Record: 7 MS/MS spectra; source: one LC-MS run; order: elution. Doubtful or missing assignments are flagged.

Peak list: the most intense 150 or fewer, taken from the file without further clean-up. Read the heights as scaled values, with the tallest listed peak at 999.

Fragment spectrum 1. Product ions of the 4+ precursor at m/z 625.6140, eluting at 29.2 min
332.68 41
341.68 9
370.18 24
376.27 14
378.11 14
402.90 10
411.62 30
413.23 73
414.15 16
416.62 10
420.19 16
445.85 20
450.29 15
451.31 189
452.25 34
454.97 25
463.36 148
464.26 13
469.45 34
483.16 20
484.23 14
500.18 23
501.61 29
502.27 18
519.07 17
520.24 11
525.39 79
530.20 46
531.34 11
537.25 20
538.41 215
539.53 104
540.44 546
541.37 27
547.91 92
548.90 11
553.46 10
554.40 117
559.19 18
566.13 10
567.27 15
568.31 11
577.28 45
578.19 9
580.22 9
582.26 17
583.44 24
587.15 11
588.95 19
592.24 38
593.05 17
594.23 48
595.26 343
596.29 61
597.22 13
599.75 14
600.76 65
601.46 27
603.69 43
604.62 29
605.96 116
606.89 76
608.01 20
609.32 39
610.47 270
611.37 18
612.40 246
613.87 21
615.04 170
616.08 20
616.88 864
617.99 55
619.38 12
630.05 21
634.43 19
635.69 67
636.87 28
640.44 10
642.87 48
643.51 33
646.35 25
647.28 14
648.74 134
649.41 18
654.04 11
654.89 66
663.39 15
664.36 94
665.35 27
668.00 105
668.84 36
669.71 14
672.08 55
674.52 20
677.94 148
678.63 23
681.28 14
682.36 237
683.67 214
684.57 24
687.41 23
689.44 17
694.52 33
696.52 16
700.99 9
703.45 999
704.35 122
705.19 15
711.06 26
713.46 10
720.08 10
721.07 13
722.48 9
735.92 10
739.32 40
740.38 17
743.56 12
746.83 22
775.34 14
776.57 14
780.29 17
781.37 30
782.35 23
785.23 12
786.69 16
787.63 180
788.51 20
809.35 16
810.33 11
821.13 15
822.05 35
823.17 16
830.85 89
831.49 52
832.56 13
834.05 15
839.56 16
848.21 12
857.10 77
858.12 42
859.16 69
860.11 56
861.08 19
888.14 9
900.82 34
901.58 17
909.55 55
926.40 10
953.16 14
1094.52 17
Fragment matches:
y1 +K[+304.2071] 451.31
y2 +S 538.41
y3 +G 595.26
y4 +S 682.36
y8 2+ 547.91
b2 +[+304.2071]-AS 463.36
b5 2+ +PSK[+304.2071] 540.44
b8 2+ +PAS 668.00
b9 2+ +A 703.45
b11 2+ +PA 787.63
b12 2+ +S 830.85
y4-H2O 664.36
y1 M+1 452.25
b2 M+1 464.26
y3 M+1 596.29
Assignment: [+304.2071]-ASPSK[+304.2071]PASAPASR[+0.9840]SGSK[+304.2071]
Match probability: 0.90
Alternative assignments: none in contention
Explained intensity: 38%
Bonds covered: 10 of 16
Order not fixed by the main ion series: A1-S2, P3-K5, P6-S8, P10-A11

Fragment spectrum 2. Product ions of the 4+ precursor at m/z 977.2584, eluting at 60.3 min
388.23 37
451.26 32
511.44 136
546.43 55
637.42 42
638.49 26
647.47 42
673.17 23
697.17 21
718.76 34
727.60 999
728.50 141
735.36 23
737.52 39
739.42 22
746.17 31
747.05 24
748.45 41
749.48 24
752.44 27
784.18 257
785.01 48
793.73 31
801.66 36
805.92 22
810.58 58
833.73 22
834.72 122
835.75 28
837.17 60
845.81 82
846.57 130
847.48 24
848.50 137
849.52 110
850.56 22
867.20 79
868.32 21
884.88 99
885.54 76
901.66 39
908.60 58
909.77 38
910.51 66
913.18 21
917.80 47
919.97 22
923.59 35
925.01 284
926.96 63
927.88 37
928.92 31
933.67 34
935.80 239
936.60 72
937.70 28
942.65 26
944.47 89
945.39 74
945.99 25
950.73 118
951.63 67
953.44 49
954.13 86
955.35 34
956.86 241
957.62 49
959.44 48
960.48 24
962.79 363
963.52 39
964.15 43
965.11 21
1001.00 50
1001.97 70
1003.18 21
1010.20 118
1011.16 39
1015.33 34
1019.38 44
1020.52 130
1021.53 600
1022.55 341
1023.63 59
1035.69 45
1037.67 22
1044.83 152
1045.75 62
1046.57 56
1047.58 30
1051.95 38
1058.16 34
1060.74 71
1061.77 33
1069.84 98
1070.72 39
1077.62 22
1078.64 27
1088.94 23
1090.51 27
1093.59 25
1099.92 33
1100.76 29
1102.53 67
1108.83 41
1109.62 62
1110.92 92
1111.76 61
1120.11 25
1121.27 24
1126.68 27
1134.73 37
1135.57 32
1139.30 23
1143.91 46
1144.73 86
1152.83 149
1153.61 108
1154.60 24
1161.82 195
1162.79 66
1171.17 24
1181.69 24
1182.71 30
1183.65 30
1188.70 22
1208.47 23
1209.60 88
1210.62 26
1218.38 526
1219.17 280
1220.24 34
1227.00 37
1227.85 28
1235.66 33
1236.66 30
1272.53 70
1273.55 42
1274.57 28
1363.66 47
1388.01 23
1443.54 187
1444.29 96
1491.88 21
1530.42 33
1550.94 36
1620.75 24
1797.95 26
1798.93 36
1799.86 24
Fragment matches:
y1 +K[+304.2071] 451.26
y2 +W 637.42
y3 +D 752.44
y6 +PGD 1021.53
y6 2+ 511.44
y7 2+ +K[+304.2071] 727.60
y8 2+ +I 784.18
y9 2+ +T 834.72
y10 2+ +T 884.88
y11 2+ +T 935.80
y13 2+ +SM 1044.83
y19 3+ 925.01
y22 3+ +NN[+0.9840]G 1020.52
b5 848.50
b6 +N 962.79
b7 +N[+0.9840] 1077.62
b8 +G 1134.73
b9 +T 1235.66
b10 +Q 1363.66
b13 2+ +QQA 845.81
b17 2+ 1069.84
b21 2+ 1443.54
b16-H2O 2+ 1010.20
b18-H2O 2+ 1110.92
b19-H2O 2+ 1161.82
b20-H2O 2+ 1218.38
b6-H2O or b15-H2O 2+ 944.47
y6 M+1 1022.55
b8 M+1 1135.57
b9 M+1 1236.66
Assignment: [+304.2071]-NTNTINN[+0.9840]GTQQQAQSMTTTIK[+304.2071]PGDDWK[+304.2071]
Match probability: 0.45
Alternative assignments: [+304.2071]-NTNTIN[+0.9840]NGTQQQAQSMTTTIK[+304.2071]PGDDWK[+304.2071] [0.20]; [+304.2071]-N[+0.9840]TNTINNGTQQQAQSMTTTIK[+304.2071]PGDDWK[+304.2071] [0.15]; [+304.2071]-NTN[+0.9840]TINNGTQQQAQSMTTTIK[+304.2071]PGDDWK[+304.2071] [0.10]
Positional isomers that this scan does not fully resolve.

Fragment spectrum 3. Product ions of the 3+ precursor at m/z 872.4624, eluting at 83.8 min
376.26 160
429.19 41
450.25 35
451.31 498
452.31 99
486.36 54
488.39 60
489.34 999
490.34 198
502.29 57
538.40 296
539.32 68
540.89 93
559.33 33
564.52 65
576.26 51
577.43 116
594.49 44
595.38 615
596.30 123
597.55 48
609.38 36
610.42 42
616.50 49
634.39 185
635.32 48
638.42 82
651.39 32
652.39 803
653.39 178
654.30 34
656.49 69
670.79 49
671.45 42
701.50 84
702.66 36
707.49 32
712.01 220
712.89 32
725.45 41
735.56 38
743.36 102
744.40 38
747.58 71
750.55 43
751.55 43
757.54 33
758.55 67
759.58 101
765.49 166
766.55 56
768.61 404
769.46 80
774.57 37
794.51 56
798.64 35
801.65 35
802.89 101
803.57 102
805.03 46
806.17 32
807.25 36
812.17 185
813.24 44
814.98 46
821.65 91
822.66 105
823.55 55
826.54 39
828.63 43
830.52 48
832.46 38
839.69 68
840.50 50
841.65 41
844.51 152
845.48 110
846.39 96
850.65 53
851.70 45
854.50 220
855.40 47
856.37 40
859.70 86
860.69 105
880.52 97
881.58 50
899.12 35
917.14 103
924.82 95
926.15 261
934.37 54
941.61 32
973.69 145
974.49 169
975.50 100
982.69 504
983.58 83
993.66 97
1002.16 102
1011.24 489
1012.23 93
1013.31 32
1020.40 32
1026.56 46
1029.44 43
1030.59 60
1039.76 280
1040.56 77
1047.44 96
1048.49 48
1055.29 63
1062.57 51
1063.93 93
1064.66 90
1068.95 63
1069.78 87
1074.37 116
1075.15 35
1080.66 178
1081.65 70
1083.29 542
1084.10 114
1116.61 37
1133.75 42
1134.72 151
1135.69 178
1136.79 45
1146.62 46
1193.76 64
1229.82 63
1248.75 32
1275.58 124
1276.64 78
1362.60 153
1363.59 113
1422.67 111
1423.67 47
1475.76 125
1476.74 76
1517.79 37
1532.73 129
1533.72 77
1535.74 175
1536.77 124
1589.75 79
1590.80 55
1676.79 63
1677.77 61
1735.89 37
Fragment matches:
y1 +K[+304.2071] 451.31
y2 +S 538.40
y3 +G 595.38
y4 +G 652.39
y5 +L 765.49
y6 +D 880.52
y7 +L 993.66
y8 +S 1080.66
y8 2+ 540.89
y9 +L 1193.76
y11 2+ +EF 735.56
y13 2+ +N[+0.9840]G 821.65
y18 2+ 1063.93
b1 +[+304.2071]-A 376.26
b2 +I 489.34
b4 +PD 701.50
b5 +G 758.55
b7 +SE 974.49
b9 +N[+0.9840]G 1146.62
b10 +E 1275.58
b10 2+ 638.42
b11 +F 1422.67
b11 2+ 712.01
b12 +L 1535.74
b12 2+ 768.61
b13 2+ +S 812.17
b14 +L 1735.89
b15 2+ +D 926.15
b16 2+ +L 982.69
b17 2+ +G 1011.24
b18 2+ +G 1039.76
b19 2+ +S 1083.29
y3-H2O 577.43
y4-H2O 634.39
y8-H2O 1062.57
b12-H2O 1517.79
b12-H2O 2+ 759.58
b13-H2O 2+ 802.89
b15-H2O 2+ 917.14
b16-H2O 2+ 973.69
b17-H2O 2+ 1002.16
y1 M+1 452.31
b2 M+1 490.34
y2 M+1 539.32
y3 M+1 596.30
y4-H2O M+1 635.32
y4 M+1 653.39
b4 M+1 702.66
y5 M+1 766.55
y6 M+1 881.58
b7 M+1 975.50
y8 M+1 1081.65
b10 M+1 1276.64
b11 M+1 1423.67
b12 M+1 1536.77
Assignment: [+304.2071]-AIPDGSEN[+0.9840]GEFLSLDLGGSK[+304.2071]
Match probability: 0.95
Alternative assignments: none in contention
Explained intensity: 63%
Bonds covered: 16 of 19
Order not fixed by the main ion series: P3-D4, S6-E7, N8-G9

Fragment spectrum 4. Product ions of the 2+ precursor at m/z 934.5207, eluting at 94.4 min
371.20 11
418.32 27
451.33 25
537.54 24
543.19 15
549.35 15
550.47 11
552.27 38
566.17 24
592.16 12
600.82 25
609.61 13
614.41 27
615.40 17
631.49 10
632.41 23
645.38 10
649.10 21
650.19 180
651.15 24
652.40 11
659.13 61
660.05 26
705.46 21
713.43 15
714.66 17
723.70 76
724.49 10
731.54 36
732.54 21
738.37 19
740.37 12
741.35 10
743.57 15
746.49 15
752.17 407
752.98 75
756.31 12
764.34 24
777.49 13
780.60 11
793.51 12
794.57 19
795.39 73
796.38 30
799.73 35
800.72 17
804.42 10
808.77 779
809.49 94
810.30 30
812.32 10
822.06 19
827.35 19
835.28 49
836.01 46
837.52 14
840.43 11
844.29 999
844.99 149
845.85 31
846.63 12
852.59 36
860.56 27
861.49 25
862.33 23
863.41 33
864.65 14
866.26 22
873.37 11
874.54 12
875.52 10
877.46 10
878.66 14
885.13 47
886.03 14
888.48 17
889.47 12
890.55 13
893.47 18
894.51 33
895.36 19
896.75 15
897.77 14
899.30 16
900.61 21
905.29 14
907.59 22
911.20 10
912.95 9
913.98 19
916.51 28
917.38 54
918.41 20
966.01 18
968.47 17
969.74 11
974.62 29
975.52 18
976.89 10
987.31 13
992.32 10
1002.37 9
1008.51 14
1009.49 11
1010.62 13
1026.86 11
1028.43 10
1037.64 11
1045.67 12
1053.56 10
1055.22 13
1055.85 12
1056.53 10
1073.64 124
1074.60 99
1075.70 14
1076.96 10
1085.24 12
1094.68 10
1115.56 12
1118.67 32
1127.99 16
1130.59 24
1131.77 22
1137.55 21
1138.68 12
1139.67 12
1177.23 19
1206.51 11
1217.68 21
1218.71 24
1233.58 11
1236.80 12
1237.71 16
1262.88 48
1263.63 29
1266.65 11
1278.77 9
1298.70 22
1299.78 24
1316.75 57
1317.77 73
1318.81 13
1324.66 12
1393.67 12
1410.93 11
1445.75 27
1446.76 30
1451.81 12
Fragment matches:
y5 552.27
y8 +GSV 795.39
y9 +V 894.51
y11 +EN 1137.55
b1 +[+304.2071]-I 418.32
b3 +TI 632.41
b4 +V 731.54
b5 +E 860.56
b6 +N 974.62
b7 +V 1073.64
b8 +G 1130.59
b9 +S 1217.68
b10 +V 1316.75
b11 +E 1445.75
b3-H2O 614.41
b10-H2O 1298.70
b10-NH3 1299.78
b4 M+1 732.54
y8 M+1 796.38
y9 M+1 895.36
b6 M+1 975.52
b7 M+1 1074.60
b8 M+1 1131.77
y11 M+1 1138.68
b11 M+1 1446.76
Assignment: [+304.2071]-ITIVENVGSVEGLAY
Match probability: 0.90
Alternative assignments: none in contention
Explained intensity: 15%
Bonds covered: 10 of 14
Specificity: one end was not made by the enzyme
Order not fixed by the main ion series: T2-I3, G12-Y15

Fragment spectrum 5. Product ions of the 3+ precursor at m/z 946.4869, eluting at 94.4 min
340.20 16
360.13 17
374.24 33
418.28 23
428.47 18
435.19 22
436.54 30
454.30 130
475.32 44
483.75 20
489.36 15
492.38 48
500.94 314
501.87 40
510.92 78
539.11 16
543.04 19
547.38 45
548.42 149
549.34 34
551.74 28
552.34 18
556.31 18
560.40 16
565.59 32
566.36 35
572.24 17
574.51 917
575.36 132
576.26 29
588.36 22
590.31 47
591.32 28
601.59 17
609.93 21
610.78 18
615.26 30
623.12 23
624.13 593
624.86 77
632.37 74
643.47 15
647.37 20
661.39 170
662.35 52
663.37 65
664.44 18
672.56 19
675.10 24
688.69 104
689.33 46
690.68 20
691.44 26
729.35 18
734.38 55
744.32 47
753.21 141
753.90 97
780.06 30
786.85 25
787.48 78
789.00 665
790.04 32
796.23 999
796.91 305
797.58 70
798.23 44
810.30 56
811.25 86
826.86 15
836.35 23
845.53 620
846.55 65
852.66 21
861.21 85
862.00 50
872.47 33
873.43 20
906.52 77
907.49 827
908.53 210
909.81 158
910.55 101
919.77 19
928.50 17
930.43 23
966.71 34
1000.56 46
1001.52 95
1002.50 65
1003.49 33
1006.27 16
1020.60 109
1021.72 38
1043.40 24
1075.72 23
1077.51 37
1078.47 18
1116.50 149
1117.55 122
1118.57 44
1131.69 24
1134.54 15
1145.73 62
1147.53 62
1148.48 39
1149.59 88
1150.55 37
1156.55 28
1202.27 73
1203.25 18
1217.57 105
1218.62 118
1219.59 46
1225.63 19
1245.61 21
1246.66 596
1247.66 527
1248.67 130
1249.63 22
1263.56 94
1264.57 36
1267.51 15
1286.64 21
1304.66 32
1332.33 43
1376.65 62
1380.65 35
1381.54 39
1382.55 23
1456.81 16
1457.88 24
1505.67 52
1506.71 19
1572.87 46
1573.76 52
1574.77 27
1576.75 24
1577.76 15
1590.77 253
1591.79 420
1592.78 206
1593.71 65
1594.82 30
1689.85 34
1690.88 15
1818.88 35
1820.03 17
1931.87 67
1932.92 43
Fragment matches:
y3 +EMR 435.19
y4 +L 548.42
y5 +V 647.37
y9 1117.55
y10 +T 1218.62
y10 2+ 609.93
y11 2+ +Y 691.44
y13 +PL 1591.79
y13 2+ 796.23
b1 +[+304.2071]-I 418.28
b2 +E 547.38
b3 +N 661.39
b5 +PN 872.47
b6 +Q 1000.56
b6 2+ 500.94
b7 +F 1147.53
b7 2+ 574.51
b8 +V 1246.66
b8 2+ 624.13
b10 +PL 1456.81
b12 2+ +YT 861.21
b20 2+ 1332.33
y13-H2O 1573.76
y15-H2O 2+ 910.55
y4 M+1 549.34
b3 M+1 662.35
b5 M+1 873.43
y9 M+1 1118.57
b7 M+1 1148.48
y10 M+1 1219.59
b8 M+1 1247.66
y13 M+1 1592.78
Assignment: [+304.2071]-IENPNQFVPLYTDPQ[+0.9840]EVLEMR
Match probability: 0.70
Alternative assignments: [+304.2071]-IENPNQFVPLYTDPQEVLEMR with an M+1 precursor [0.20]
A deamidated peptide is hard to tell from a heavier isotope of the unmodified one.

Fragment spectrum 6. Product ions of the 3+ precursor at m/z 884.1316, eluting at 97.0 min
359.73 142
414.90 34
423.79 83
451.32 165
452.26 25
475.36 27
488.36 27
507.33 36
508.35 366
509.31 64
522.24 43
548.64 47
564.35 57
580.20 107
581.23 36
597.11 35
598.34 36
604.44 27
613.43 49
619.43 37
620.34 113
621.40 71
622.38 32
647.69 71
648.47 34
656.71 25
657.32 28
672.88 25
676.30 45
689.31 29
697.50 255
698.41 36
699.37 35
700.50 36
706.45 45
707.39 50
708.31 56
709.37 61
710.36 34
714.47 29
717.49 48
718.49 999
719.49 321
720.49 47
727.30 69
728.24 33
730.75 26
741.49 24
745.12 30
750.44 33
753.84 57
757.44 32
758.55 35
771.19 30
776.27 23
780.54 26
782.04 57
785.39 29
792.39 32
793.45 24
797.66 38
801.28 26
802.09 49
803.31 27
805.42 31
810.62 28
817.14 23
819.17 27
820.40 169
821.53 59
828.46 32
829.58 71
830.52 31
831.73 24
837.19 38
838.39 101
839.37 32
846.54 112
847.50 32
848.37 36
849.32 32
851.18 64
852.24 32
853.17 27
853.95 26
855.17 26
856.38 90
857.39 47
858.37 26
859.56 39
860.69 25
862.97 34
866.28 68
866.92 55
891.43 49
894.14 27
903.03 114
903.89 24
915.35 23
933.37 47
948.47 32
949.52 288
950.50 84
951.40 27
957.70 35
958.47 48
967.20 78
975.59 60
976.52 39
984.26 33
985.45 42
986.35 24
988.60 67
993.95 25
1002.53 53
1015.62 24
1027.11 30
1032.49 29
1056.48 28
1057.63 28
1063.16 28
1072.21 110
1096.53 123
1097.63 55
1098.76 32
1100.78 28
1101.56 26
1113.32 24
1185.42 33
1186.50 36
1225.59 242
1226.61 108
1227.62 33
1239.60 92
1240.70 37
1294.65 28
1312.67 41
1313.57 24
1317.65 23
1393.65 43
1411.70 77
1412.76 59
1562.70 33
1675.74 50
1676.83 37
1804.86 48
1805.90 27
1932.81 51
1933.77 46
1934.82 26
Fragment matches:
y1 +K[+304.2071] 451.32
y2 +G 508.35
y4 +PI 718.49
y4 2+ 359.73
y5 +Q 846.54
y5 2+ 423.79
y6 +E 975.59
y8 +C[+47.9847]L 1239.60
b2 +[+304.2071]-DS 507.33
b3 +L 620.34
b4 +S 707.39
b5 +L 820.40
b6 +E 949.52
b7 +F 1096.53
b8 +E 1225.59
b9 +S 1312.67
b10 +V 1411.70
b11 +C[+47.9847] 1562.70
b12 +L 1675.74
b12 2+ 838.39
b13 +E 1804.86
b13 2+ 903.03
b14 +Q 1932.81
b16 2+ +PI 1072.21
y5-H2O 828.46
b4-H2O 689.31
b10-H2O 2+ 697.50
y1 M+1 452.26
y2 M+1 509.31
y4 M+1 719.49
b5 M+1 821.53
y5 M+1 847.50
b6 M+1 950.50
y6 M+1 976.52
b7 M+1 1097.63
b8 M+1 1226.61
y8 M+1 1240.70
b9 M+1 1313.57
b10 M+1 1412.76
b12 M+1 1676.83
b13 M+1 1805.90
b14 M+1 1933.77
Assignment: [+304.2071]-DSLSLEFESVC[+47.9847]LEQPIGK[+304.2071]
Match probability: 0.90
Alternative assignments: none in contention
Explained intensity: 55%
Bonds covered: 15 of 17
Order not fixed by the main ion series: D1-S2, P15-I16

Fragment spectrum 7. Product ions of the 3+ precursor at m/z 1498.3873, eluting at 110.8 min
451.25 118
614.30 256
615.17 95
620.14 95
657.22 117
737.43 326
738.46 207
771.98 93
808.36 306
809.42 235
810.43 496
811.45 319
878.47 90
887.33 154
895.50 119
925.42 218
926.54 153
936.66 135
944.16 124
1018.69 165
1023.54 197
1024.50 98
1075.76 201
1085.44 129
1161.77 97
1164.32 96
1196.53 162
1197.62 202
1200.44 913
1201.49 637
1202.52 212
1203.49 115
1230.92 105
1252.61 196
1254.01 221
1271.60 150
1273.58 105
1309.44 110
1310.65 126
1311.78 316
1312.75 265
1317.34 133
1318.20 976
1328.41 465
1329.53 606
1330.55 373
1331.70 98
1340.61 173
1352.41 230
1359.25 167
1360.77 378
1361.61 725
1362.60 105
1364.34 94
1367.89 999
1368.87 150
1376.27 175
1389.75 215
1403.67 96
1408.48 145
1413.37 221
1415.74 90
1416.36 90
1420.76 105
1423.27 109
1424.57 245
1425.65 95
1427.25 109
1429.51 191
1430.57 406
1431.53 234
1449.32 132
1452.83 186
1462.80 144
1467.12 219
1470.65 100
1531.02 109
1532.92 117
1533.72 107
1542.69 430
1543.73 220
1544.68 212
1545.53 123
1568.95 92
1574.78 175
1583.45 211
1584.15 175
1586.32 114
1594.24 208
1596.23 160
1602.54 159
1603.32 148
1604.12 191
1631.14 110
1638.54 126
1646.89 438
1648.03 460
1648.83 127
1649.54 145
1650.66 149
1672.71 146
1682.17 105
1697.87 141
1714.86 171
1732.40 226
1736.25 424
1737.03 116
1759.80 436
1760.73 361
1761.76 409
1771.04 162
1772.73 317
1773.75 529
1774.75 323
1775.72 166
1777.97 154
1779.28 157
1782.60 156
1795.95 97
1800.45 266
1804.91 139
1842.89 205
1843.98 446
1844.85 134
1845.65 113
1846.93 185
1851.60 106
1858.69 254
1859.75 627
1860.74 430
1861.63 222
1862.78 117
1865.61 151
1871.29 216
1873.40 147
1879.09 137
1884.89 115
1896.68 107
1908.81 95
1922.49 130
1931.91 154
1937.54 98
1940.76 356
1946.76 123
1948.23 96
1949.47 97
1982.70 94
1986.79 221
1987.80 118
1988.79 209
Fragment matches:
y1 +K[+304.2071] 451.25
y2 +Y 614.30
y4 +PV 810.43
y5 +D 925.42
y6 +C[+57.0215] 1085.44
y7 +D 1200.44
y8 +A 1271.60
y9 +G 1328.41
y10 +T 1429.51
y11 +L 1542.69
y13 +TE 1772.73
y26 2+ 1649.54
y30 2+ 1842.89
b4 737.43
b5 +A 808.36
b6 +S 895.50
b7 +Q 1023.54
b10 +GDG 1252.61
b14 1759.80
b15 +V 1858.69
b16 +Q 1986.79
b22 2+ 1360.77
b28 2+ 1646.89
y2 M+1 615.17
y4 M+1 811.45
y5 M+1 926.54
b7 M+1 1024.50
y7 M+1 1201.49
y11 M+1 1543.73
b14 M+1 1760.73
b16 M+1 1987.80
Assignment: [+304.2071]-DGFIASQGDGSC[+57.0215]FIVQQDLDYVTELTGADC[+57.0215]DPVYK[+304.2071] with an M+1 precursor
Match probability: 0.55
Alternative assignments: another sequence or form [0.45]

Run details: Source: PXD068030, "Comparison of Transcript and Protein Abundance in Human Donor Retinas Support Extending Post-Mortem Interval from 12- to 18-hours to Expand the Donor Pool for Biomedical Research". The sample was obtained from Homo sapiens. The sample: material: retina (macular punch inferior to fovea); mixed in multiplex: post-mortem interval 12 h and 18 h, 7 donors; fraction: high pH fraction 24% acetonitrile. Proteins were subjected to digestion with trypsin. Mass spectrometer Orbitrap Eclipse, fragmentation CID. MS2 resolution: low (0.5 m/z tolerance).